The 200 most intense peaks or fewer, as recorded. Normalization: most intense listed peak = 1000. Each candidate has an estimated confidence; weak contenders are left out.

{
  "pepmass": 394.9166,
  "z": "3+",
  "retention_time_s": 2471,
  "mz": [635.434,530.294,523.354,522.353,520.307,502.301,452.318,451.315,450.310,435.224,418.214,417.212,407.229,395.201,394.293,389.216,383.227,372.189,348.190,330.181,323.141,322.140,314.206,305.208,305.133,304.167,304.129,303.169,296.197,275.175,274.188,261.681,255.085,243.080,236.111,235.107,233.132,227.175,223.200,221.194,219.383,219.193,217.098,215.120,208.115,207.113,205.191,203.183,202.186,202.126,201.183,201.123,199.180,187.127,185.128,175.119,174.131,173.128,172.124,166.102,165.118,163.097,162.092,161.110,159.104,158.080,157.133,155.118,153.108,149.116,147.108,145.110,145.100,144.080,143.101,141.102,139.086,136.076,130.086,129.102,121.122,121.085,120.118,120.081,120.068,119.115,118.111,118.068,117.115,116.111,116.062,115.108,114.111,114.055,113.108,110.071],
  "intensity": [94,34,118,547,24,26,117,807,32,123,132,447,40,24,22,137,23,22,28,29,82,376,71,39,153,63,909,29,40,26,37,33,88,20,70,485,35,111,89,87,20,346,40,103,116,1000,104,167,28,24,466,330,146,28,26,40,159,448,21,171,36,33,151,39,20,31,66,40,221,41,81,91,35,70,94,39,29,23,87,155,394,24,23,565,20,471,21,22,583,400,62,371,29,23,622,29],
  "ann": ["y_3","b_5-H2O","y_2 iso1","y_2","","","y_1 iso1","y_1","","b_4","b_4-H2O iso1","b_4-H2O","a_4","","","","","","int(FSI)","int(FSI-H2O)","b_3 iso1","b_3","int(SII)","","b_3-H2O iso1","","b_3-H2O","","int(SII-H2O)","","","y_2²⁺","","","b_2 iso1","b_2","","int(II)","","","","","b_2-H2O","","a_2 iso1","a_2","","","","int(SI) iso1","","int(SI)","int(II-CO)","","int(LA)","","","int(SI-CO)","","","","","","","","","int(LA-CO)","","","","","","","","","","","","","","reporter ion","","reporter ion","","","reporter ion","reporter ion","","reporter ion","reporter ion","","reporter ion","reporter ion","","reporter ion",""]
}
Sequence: SFSIILAK[+304.2054]
P(correct): 0.99
Elemental formula: C49[13C]7H95N12[15N]O14
Calculated mass: 1181.7327 Da
Precursor mass error: -4.0 ppm
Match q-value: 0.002
From protein: Carnitine O-palmitoyltransferase 2, mitochondrial (A0A192ABE1)
Protein's organism: Ctenopharyngodon idella
Residues the ladder does not order: S1-F2

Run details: The sample was taken from Ctenopharyngodon idella. Protein extraction, trypsin digestion, iTRAQ 8-plex labelling (119, 121), strong cation exchange fractionation into 12 fractions, C18 desalting, nano-LC-MS/MS. Enzyme: trypsin. MS instrument: Q Exactive.